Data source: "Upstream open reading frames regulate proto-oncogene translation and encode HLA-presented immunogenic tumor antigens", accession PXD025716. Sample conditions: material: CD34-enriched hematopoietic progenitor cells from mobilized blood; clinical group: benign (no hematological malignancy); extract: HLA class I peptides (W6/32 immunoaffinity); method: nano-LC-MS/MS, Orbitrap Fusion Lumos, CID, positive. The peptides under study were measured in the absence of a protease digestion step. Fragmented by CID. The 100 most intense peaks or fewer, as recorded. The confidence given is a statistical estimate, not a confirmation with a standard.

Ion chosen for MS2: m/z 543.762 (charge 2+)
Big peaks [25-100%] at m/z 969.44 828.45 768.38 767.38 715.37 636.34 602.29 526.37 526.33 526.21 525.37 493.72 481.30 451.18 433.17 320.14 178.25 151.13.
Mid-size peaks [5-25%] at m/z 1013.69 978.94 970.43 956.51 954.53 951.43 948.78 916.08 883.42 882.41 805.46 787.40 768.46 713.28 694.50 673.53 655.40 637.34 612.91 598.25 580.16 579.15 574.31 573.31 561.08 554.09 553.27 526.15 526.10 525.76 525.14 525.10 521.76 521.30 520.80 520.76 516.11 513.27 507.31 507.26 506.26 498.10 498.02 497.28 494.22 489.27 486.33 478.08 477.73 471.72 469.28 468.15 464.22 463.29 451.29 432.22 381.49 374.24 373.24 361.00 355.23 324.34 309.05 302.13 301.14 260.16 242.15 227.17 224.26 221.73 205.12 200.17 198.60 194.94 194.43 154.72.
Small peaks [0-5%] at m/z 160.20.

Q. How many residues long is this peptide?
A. The peptide has 9 residues.

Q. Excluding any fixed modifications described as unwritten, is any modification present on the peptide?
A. No.

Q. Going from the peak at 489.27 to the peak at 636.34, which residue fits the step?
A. Between the peaks lies a gap of 147.07, matching phenylalanine (F), for which the residue mass is 147.07.

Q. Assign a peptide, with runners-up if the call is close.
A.
- ILFDFMDSV [0.99]

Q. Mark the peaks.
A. 205.12 y2 | 227.17 b2 | 302.13 y3-18 | 320.14 y3 | 433.17 y4-18 | 451.18 y4 | 489.27 b4 | 598.25 y5 | 636.34 b5 | 637.34 b5+i | 713.28 y6 | 767.38 b6 | 768.38 b6+i | 882.41 b7 | 883.42 b7+i | 951.43 b8-18 | 969.44 b8 | 970.43 b8+i
Looks chimeric with: MLDEILLQL [z=2] - 260.16 y2 | 373.24 y3 | 486.33 y4 | 602.29 b5 | 715.37 b6 | 828.45 b7 | 956.51 b8